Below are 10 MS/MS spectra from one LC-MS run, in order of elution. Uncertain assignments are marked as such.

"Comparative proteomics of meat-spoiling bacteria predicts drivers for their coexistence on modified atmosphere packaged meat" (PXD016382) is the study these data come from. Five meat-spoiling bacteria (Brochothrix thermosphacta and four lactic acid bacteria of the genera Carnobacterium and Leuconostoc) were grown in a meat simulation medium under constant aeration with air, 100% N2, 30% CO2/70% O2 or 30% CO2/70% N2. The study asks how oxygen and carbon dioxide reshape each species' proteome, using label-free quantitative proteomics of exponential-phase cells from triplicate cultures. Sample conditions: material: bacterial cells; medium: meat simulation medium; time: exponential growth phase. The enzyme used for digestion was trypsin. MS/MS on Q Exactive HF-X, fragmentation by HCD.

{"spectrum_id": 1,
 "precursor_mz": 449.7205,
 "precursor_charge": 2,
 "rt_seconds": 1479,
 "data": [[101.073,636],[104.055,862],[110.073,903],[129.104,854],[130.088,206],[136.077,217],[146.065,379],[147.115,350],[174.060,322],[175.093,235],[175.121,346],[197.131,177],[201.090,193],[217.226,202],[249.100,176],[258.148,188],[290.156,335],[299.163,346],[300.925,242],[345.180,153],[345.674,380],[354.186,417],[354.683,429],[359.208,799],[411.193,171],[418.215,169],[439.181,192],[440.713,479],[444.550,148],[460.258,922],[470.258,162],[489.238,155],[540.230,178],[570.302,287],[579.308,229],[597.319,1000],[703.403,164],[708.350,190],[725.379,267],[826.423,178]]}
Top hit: [+42.0106]-MQHTPSR (prob. 0.99)
PTMs: acetylation on the N-terminus | Precursor error: +15.3 ppm | Species: Leuconostoc gelidum
Matched peaks: y_1+ at 175.121, y_3+ at 359.208, y_4+ at 460.258, y_5+ at 597.319, y_5++ at 299.163, y_6+ at 725.379, b_1+ at 174.060, b_3+ at 439.181, b_4+ at 540.230, y_5-H2O+ at 579.308, y_5-H2O++ at 290.156, y_6-NH3+ at 708.350, y_6-H2O++ at 354.186, y_6-NH3++ at 354.683, a_1+ at 146.065, prec-H2O++ at 440.713, imm(Q) at 101.073, imm(M) at 104.055, imm(H) at 110.073

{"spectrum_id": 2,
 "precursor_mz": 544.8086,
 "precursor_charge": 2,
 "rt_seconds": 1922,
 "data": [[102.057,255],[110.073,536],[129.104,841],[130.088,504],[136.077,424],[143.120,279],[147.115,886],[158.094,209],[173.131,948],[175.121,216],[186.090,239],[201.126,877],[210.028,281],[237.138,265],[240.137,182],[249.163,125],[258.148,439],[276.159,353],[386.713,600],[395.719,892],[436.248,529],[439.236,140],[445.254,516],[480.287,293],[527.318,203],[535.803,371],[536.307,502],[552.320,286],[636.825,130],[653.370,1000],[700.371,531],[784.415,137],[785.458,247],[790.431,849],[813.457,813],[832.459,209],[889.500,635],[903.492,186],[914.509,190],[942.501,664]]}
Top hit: ERLETALEK (prob. 0.99)
PTMs: none | Precursor error: +14.0 ppm | Species: Leuconostoc gelidum
Matched peaks: y_1+ at 147.115, y_2+ at 276.159, y_8++ at 480.287, b_6+ at 700.371, b_7+ at 813.457, b_8+ at 942.501, y_1-H2O+ at 129.104, y_1-NH3+ at 130.088, y_2-H2O+ at 258.148, y_7-H2O+ at 785.458, a_1+ at 102.057, a_8+ at 914.509, prec-H2O++ at 535.803
Probably mixed in: TVVHTITYR/2 at m/z 545.31, with y_1+ at 175.121, b_2+ at 201.126, y_3+ at 439.236, y_4+ at 552.320, y_5+ at 653.370, y_6+ at 790.431, y_7+ at 889.500

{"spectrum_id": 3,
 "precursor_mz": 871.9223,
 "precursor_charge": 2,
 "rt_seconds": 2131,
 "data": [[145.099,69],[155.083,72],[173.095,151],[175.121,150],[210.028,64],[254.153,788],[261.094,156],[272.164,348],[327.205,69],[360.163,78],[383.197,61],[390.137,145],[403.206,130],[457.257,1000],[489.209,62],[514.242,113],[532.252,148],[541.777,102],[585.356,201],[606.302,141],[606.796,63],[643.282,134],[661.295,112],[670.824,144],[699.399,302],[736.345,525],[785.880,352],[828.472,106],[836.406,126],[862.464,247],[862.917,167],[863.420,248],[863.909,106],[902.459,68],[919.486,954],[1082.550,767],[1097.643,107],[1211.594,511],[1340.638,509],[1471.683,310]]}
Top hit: ATVMEEYGYNKPNAR (prob. 0.99)
PTMs: none | Precursor error: +11.9 ppm
Matched peaks: y_1+ at 175.121, y_4+ at 457.257, y_5+ at 585.356, y_6+ at 699.399, y_7+ at 862.464, y_8+ at 919.486, y_9+ at 1082.550, y_9++ at 541.777, y_10+ at 1211.594, y_10++ at 606.302, y_11+ at 1340.638, y_11++ at 670.824, y_12+ at 1471.683, y_12++ at 736.345, y_13++ at 785.880, y_14++ at 836.406, b_2+ at 173.095, b_3+ at 272.164, b_4+ at 403.206, b_5+ at 532.252, b_6+ at 661.295, y_8-NH3+ at 902.459, b_2-H2O+ at 155.083, b_3-H2O+ at 254.153, b_5-H2O+ at 514.242, b_6-H2O+ at 643.282, a_2+ at 145.099, prec-H2O++ at 862.917, int. ME at 261.094, int. VME at 360.163, int. MEE at 390.137, int. VMEE at 489.209, prec-H2O++ 13C at 863.420

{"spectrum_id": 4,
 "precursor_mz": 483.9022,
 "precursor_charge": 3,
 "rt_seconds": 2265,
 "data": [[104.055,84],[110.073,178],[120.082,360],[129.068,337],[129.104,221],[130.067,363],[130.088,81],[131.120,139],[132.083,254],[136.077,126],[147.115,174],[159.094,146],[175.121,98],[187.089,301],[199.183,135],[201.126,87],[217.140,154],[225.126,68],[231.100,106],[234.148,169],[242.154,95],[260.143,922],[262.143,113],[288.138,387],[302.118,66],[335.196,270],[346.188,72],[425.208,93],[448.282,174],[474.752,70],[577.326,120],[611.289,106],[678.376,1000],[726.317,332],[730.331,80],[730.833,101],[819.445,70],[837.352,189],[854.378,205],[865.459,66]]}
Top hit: M[+15.9949]GIFHLNQM[+15.9949]GNR (prob. 0.60)
Matched peaks: y_1+ at 175.121, y_3+ at 346.188, imm(M) at 104.055, imm(H) at 110.073, imm(F) at 120.082

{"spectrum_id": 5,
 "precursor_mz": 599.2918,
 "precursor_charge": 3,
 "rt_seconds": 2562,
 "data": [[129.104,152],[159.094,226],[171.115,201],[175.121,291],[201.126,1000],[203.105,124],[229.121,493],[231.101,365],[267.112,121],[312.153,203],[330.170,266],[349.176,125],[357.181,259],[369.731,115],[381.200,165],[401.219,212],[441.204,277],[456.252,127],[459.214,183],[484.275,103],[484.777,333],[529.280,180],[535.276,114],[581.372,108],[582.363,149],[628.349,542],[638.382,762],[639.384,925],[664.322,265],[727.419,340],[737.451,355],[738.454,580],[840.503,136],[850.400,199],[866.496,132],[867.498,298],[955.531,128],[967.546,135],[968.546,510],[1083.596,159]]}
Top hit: SKQGTDLSEWSDISDK (prob. 0.90)
PTMs: none | Precursor error: +14.7 ppm | Species: Leuconostoc gelidum
Matched peaks: y_3+ at 349.176, y_6+ at 664.322, y_7+ at 850.400, b_4+ at 401.219, b_7-NH3++ at 357.181, imm(W) at 159.094

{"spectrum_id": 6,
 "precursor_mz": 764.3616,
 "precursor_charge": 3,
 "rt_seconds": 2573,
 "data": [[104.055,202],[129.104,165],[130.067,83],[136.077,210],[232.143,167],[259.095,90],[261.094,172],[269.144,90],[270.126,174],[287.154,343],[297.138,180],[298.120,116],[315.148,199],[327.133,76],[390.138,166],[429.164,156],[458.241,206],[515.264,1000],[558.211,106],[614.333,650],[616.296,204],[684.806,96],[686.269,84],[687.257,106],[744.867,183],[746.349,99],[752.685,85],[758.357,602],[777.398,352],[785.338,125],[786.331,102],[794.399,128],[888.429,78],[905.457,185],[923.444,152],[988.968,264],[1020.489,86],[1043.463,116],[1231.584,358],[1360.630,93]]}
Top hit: QWMEEVKEPNDQYVGPEGR (prob. 0.99)
PTMs: none | Precursor error: +13.3 ppm
Matched peaks: y_2+ at 232.143, y_4+ at 458.241, y_5+ at 515.264, y_6+ at 614.333, y_7+ at 777.398, y_8+ at 905.457, y_9+ at 1020.489, y_11+ at 1231.584, y_11++ at 616.296, y_12+ at 1360.630, y_13++ at 744.867, y_14++ at 794.399, y_16++ at 923.444, y_17++ at 988.968, b_2+ at 315.148, y_8-NH3+ at 888.429, b_2-H2O+ at 297.138, b_2-NH3+ at 298.120, b_3-NH3+ at 429.164, b_4-NH3+ at 558.211, b_5-H2O+ at 686.269, b_5-NH3+ at 687.257, b_6-H2O+ at 785.338, b_8-NH3+ at 1043.463, b_11-H2O++ at 684.806, a_2+ at 287.154, prec-H2O+++ at 758.357, int. EE at 259.095, int. ME at 261.094, int. PND at 327.133, int. MEE at 390.138, imm(M) at 104.055, imm(Y) at 136.077

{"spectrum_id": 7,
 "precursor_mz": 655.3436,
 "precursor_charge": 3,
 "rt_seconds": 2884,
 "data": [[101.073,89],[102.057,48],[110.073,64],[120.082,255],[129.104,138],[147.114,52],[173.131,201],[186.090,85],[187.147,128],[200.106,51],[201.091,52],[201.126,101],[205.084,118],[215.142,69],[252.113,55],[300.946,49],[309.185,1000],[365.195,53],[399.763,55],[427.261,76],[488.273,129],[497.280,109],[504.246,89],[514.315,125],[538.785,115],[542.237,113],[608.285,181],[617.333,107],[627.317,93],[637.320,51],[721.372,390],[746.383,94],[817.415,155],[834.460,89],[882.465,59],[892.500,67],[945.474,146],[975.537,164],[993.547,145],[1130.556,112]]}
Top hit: NHIENIIGQGAAELDQNK (prob. 0.99)
PTMs: none | Precursor error: +16.8 ppm
Matched peaks: y_1+ at 147.114, y_4+ at 504.246, y_5+ at 617.333, y_6+ at 746.383, y_7+ at 817.415, y_9+ at 945.474, y_11+ at 1130.556, b_2+ at 252.113, b_3+ at 365.195, b_5+ at 608.285, b_6+ at 721.372, b_7+ at 834.460, b_10++ at 538.785, y_1-H2O+ at 129.104, int. GAA at 200.106, imm(Q) at 101.073, imm(E) at 102.057, imm(H) at 110.073

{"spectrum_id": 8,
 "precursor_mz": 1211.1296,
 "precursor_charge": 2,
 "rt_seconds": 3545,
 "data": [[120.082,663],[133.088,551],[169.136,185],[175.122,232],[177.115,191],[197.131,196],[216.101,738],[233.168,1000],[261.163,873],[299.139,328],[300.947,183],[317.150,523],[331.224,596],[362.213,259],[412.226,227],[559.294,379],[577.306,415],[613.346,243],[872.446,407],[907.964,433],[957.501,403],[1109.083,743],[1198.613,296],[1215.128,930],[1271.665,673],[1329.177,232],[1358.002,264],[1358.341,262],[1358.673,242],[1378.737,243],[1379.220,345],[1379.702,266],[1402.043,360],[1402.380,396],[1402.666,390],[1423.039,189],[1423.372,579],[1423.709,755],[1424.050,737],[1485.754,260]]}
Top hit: ALAAGDIDINAFQHYAFLAASNK (prob. 0.45)
Matched peaks: imm(F) at 120.082

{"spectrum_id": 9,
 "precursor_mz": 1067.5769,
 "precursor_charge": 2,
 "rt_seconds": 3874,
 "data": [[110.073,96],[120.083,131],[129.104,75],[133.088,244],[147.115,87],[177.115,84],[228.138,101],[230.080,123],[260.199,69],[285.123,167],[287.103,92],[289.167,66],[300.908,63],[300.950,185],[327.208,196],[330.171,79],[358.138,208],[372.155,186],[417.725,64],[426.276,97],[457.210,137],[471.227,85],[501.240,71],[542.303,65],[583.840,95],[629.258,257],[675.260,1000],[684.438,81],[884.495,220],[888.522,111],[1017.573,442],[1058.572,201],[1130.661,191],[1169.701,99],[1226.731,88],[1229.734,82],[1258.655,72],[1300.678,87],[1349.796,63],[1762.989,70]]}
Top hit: RPLTLNELADLINAEVSHE (prob. 0.60)
Matched peaks: y_2+ at 285.123, y_3+ at 372.155, y_4+ at 471.227, b_12+ at 1349.796, b_16+ at 1762.989, prec-H2O++ at 1058.572, imm(H) at 110.073

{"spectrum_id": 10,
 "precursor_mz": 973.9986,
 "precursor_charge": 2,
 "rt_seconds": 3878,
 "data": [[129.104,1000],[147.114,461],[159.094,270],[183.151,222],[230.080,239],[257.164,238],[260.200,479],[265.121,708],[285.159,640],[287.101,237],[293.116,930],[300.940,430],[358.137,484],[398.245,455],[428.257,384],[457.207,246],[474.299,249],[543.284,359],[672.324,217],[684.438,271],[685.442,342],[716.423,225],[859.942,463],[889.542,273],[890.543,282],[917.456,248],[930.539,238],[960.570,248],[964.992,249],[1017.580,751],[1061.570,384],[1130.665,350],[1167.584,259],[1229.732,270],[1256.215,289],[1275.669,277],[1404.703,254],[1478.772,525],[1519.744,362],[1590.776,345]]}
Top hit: IDKADEDVMDVLEDVIK (prob. 0.99)
PTMs: none | Precursor error: +14.0 ppm
Matched peaks: y_1+ at 147.114, y_2+ at 260.200, y_4+ at 474.299, y_6+ at 716.423, y_9+ at 1061.570, y_11+ at 1275.669, y_12+ at 1404.703, y_13+ at 1519.744, y_14+ at 1590.776, y_15++ at 859.942, y_16++ at 917.456, b_4+ at 428.257, b_5+ at 543.284, b_6+ at 672.324, y_1-H2O+ at 129.104, prec-H2O++ at 964.992